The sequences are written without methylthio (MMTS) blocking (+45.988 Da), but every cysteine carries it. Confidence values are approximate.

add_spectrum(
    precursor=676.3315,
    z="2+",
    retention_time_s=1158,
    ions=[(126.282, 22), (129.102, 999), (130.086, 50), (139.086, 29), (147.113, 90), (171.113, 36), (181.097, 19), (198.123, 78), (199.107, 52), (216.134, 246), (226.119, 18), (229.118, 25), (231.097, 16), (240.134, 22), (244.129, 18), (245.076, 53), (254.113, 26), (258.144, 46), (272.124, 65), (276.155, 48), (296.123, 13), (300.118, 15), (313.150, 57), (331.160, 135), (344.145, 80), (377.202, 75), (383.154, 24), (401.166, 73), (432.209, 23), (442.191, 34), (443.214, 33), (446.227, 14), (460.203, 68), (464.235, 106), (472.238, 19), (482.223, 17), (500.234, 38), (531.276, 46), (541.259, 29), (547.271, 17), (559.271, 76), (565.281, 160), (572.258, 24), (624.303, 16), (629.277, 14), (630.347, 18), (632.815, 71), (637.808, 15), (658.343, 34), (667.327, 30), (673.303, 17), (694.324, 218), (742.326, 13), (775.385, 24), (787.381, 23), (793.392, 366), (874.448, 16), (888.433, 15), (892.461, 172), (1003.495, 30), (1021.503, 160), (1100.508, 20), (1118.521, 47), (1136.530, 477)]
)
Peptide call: SKDEVVETSTEK
Confidence in the match: very high
PTMs: none | Chemical formula: C55H94N14O25 | Calculated mass: 1350.6515 Da | Explained intensity: 89% | Cleavages seen: 11 of 11 | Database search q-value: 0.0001
Marked peaks: 129.102 = y1-H2O | 1136.530 = y10 | 793.392 = y7 | 216.134 = b2 | 694.324 = y6 | 892.461 = y8 | 1021.503 = y9 | 565.281 = y5 | 331.160 = b3 | 464.235 = y4 | 147.113 = y1 | 344.145 = internal DEV | 198.123 = b2-H2O | 559.271 = b5 | 377.202 = y3 | 632.815 = y11^2 | 460.203 = b4 | 313.150 = b3-H2O | 245.076 = internal DE | 199.107 = b2-NH3 | 130.086 = y1-NH3 | 276.155 = y2 | 1118.521 = y10-H2O | 258.144 = y2-H2O | 531.276 = a5 | 658.343 = b6 | 442.191 = b4-H2O | 443.214 = internal DEVV | 667.327 = parent-H2O^2 | 1003.495 = y9-H2O | 541.259 = b5-H2O | 229.118 = internal EV | 775.385 = y7-H2O | 432.209 = a4 | 787.381 = b7 | 472.238 = internal KDEV | 630.347 = a6 | 244.129 = internal KD | 547.271 = y5-H2O | 231.097 = internal ET | 874.448 = y8-H2O | 624.303 = y11-NH3^2 | 888.433 = b8 | 446.227 = y4-H2O

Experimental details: Sample source (organism): Marchantia polymorpha. Proteins were proteolysed with trypsin. Data were collected with HCD fragmentation on Orbitrap Exploris 480.